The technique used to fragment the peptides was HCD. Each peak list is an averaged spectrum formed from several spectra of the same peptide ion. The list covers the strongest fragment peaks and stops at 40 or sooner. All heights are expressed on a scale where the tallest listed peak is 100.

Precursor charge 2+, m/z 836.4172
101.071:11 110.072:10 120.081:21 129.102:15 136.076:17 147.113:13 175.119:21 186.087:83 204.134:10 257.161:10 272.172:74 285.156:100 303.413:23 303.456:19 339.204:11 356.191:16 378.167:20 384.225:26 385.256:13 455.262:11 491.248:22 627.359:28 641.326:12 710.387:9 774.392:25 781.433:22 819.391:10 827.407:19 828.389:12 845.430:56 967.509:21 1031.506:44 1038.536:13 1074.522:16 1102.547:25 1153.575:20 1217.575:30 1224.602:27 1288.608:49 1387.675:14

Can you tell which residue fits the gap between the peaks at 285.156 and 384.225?
Between the peaks lies a gap of 99.069, matching valine (V), for which the residue mass is 99.068.

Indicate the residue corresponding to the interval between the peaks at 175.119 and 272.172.
They sit 97.053 apart, and that matches proline (P) (residue mass 97.053).

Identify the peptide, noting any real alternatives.
* ANVVADAWAM(ox)GGQIPR [0.99]

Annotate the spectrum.
ion	m/z
y1	175.12
y2	272.17
y3	385.26
y6	627.36
y7	774.39
y8	845.43
y9	1031.51
y10	1102.55
y11	1217.58
y12	1288.61
y13	1387.68
b2	186.09
b3	285.16
b4	384.23
b5	455.26
b7	641.33
b8	827.41
y7-CH4SO	710.39
y8-CH4SO	781.43
y9-CH4SO	967.51
y10-CH4SO	1038.54
y11-CH4SO	1153.58
y12-CH4SO	1224.60
a3	257.16
int(QIP)	339.20
int(GGQI)	356.19
imm(Q)	101.07

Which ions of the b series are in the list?
b2, b3, b4, b5, b7 and b8.

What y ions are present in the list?
y1, y2, y3, y6, y7, y8, y9, y10, y11, y12 and y13.